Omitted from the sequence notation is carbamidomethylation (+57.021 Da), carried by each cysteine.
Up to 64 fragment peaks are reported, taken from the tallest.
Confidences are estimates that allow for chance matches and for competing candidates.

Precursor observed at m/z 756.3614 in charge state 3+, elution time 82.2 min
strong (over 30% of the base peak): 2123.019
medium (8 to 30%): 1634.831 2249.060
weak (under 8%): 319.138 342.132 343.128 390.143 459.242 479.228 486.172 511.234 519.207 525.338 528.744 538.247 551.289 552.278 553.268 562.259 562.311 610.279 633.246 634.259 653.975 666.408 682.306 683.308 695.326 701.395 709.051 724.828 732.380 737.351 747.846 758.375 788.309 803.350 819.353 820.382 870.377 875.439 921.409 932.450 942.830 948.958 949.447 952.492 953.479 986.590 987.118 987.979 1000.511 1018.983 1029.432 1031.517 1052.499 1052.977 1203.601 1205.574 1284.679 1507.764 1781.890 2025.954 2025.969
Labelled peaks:
  553.268 y5
  682.306 y6
  932.450 y8
  1031.517 y9
  1203.601 y11
  732.380 y13^2
  1634.831 y15
  1781.890 y16
  948.958 y17^2
  2025.954 y18
  2123.019 y19
  737.351 y20^3
  633.246 b6
  319.138 int. FGN
  342.132 int. PED
Interpretation: GSPEDFGNFITAVIHEGSFDK, probability 99%
PTMs: none | Monoisotopic mass: 2266.0542 Da | Share of listed intensity explained: 57% | Cleavages seen: 12 of 20 | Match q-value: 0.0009 | Precursor neutral mass: 2266.062 Da

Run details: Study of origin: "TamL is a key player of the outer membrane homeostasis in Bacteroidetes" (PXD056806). Sampled organism(s): Flavobacterium johnsoniae. Experimental condition: medium: CYE medium. Peptides were generated by digestion with trypsin. Which instrument? timsTOF Pro.